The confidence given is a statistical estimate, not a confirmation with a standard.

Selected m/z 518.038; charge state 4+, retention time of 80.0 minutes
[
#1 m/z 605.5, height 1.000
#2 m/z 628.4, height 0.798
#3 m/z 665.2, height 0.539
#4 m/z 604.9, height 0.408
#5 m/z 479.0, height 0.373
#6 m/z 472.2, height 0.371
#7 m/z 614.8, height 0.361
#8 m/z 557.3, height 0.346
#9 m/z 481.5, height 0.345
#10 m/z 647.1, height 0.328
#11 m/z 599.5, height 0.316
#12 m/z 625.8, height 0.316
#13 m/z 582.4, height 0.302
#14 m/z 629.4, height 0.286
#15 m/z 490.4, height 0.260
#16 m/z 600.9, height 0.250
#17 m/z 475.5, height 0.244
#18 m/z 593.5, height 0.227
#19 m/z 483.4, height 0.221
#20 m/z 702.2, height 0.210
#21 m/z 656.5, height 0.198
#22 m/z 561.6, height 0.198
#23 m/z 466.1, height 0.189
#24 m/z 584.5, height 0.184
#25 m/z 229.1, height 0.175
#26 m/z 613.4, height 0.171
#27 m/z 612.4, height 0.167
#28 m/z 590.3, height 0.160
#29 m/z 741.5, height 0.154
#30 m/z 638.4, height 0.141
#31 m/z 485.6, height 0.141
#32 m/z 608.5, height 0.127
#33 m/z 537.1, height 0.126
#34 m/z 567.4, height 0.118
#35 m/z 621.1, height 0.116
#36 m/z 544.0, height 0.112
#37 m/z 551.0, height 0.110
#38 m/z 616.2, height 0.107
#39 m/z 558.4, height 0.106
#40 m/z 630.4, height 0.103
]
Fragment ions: {"a2": 229.1, "b11(3+)": 481.5, "b8(2+)": 544.0, "y14(3+)": 551.0, "y5": 557.3, "y5 iso1": 558.4, "b9(2+)": 600.9, "y11(2+)": 625.8, "y6": 628.4, "y6 iso1": 629.4, "b16(3+)": 647.1, "b10(2+)": 665.2, "y7": 741.5}
ID: [+42.0106]-DVYRLMHENKIAGRIVL, likely, 65% or something unlisted, long shot, 35%

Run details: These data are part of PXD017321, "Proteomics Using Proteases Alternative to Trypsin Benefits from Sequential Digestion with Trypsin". This one is from Schizosaccharomyces pombe OY26. Recorded for this sample: strain: oy26; material: whole cell lysate; extract: in-gel digest with AspN. The protein sample was treated with Asp-N for digestion. Run on LTQ Orbitrap Elite, fragmented with CID. Fragment m/z values are accurate only to about 0.5.